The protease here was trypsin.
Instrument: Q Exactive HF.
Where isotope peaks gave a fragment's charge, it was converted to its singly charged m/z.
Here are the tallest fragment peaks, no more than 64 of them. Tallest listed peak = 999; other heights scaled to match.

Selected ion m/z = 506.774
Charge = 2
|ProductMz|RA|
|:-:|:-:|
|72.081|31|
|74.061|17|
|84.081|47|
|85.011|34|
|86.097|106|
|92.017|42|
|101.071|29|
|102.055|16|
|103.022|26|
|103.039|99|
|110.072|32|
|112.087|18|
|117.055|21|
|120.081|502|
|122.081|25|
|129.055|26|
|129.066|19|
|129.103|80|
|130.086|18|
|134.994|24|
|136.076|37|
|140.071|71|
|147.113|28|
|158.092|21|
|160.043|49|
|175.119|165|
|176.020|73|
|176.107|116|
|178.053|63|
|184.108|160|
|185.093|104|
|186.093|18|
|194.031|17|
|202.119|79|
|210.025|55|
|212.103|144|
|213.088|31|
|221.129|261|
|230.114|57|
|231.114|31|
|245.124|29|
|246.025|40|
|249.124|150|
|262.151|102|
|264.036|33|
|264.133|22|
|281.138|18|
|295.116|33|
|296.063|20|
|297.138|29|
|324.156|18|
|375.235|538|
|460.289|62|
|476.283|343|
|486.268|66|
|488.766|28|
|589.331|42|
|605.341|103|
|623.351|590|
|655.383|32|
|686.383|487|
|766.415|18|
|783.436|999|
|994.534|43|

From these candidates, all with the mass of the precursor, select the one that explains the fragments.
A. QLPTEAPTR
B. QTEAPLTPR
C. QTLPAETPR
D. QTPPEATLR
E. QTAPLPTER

Result: D, QTPPEATLR.

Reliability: 0.99
Ions assigned:
| m/z | ion |
|---|---|
| 783.436 | y7 |
| 686.383 | y6 |
| 175.119 | y1 |
| 212.103 | b2-H2O |
| 86.097 | imm. L/I |
| 202.119 | a2 |
| 460.289 | y4 |
| 230.114 | b2 |
| 589.331 | y5 |
| 213.088 | b2-NH3 |
| 101.071 | a1 |
| 158.092 | y1-NH3 |
| 112.087 | imm. R-NH3 |
| 766.415 | y7-NH3 |
| 324.156 | internal PPE |
| 74.061 | imm. T |
| 102.055 | imm. E |